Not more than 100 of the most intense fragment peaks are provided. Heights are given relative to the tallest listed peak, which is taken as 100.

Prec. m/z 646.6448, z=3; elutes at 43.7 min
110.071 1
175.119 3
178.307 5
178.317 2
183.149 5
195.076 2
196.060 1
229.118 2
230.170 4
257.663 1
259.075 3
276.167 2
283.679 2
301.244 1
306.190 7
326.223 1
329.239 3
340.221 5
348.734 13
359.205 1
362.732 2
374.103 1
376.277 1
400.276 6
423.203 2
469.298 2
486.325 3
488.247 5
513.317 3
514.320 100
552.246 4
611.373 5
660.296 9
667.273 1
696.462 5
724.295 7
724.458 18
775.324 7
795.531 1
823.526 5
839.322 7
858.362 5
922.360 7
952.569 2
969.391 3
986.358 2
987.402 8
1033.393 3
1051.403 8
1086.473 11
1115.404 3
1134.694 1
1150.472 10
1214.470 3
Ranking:
1. [+229.1629]-VANPIVEM[+15.9949]DGDEM[+15.9949]TR (very strong)
Formula: C76[13C]4H133N20[15N]O30S2 | Calculated monoisotopic mass: 1936.9073 Da | Mass error: +2.7 ppm | From protein: Cytosolic isocitrate dehydrogenase [NADP] (CICDH, Q9SRZ6) | Position in protein: 8-22 | Precursor neutral mass: 1936.913 Da | Order taken from the database: none
Fragment assignments: 175.119: y(1), 229.118: internal-VE, 230.170: tag ion, 276.167: y(2), 301.244: a(1), 329.239: b(1), 359.205: y(3)-CH4SO, 400.276: b(2), 423.203: y(3), 486.325: a(3), 488.247: y(4)-CH4SO, 514.320: b(3), 552.246: y(4), 611.373: b(4), 660.296: y(6)-CH4SO, 667.273: y(5), 696.462: a(5), 724.295: y(6), 724.458: b(5), 775.324: y(7)-CH4SO, 795.531: a(6), 823.526: b(6), 839.322: y(7), 922.360: y(8)-CH4SO, 952.569: b(7), 986.358: y(8), 1051.403: y(9)-CH4SO, 1115.404: y(9), 1150.472: y(10)-CH4SO, 1214.470: y(10)

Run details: Sample origin: Arabidopsis thaliana. Experimental condition: strain: Col-4; material: seedlings; genotype: wild type; medium: half-strength Murashige and Skoog, 1% sucrose, agar; fraction: 5. Enzyme: trypsin. The instrument was Orbitrap Fusion Lumos, and the fragmentation method was HCD.